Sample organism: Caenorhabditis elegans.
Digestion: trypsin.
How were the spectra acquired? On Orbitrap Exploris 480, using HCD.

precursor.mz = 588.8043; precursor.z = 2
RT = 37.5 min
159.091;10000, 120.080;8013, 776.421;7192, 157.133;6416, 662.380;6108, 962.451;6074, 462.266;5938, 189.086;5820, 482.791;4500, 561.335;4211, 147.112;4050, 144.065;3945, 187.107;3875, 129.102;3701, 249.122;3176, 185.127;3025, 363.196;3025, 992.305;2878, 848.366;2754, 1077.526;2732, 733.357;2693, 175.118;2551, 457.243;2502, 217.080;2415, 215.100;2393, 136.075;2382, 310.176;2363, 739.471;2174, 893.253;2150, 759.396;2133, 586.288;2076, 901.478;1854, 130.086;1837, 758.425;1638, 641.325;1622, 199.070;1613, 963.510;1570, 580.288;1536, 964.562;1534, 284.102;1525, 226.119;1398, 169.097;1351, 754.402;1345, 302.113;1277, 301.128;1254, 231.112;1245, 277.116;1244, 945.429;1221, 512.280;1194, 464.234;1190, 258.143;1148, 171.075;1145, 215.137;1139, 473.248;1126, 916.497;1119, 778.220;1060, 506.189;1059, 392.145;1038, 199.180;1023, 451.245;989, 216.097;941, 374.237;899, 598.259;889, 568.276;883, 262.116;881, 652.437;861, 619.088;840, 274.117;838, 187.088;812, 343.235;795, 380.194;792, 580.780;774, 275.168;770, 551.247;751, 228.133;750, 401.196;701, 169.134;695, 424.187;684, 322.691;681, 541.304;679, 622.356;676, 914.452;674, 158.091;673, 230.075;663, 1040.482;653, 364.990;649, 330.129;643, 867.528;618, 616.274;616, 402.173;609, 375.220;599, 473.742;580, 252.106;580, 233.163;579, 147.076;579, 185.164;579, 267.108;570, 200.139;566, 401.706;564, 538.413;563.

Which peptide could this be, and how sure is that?
* VDWNTVVSTR, 99%

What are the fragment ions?
159.091 = Imm-W; 776.421 = y7; 662.380 = y6; 462.266 = y4; 561.335 = y5; 187.107 = a2; 363.196 = y3; 1077.526 = y9; 175.118 = y1; 215.100 = b2; 759.396 = y7-NH3; 580.288 = prec-NH3^2; 598.259 = b5-H2O; 322.691 = y6-H2O^2; 158.091 = y1-NH3; 616.274 = b5; 402.173 = internal-WNT

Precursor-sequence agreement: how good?
The theoretical m/z is 588.8040, which gives an error of +0.5 ppm.